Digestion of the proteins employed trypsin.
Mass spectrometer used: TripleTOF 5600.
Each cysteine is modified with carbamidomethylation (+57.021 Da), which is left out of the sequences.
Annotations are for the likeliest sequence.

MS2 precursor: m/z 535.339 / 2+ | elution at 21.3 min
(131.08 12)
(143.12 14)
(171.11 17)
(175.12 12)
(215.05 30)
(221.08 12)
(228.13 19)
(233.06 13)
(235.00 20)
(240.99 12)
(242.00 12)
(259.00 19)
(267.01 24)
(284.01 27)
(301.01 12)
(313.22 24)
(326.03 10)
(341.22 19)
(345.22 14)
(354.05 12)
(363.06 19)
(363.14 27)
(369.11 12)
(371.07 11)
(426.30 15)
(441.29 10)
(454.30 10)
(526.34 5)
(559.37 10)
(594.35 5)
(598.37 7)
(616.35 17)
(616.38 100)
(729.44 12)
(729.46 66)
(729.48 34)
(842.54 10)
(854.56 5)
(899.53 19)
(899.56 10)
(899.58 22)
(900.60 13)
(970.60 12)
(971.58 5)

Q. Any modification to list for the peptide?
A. No, there is none to report.

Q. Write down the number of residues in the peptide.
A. 11 residues in total.

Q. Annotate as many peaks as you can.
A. 175.12 y1 +R, 345.22 y3 +GI, 616.38 y6 +GTI, 729.46 y7 +I, 842.54 y8 +L, 899.56 y9 +G, 970.60 y10 +A, 228.13 b3 +VAG, 341.22 b4 +L, 454.30 b5 +I, 598.37 y6-H2O, 143.12 a2, 426.30 a5, 526.34 parent-H2O++

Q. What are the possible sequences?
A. VAGLIGTIGIR (99%)

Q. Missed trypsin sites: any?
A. Zero.

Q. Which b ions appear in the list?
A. b3, b4 and b5.

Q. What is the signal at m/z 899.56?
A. At m/z 899.56 the ion is y9, which denotes the last 9 residues (GLIGTIGIR), charge 1+.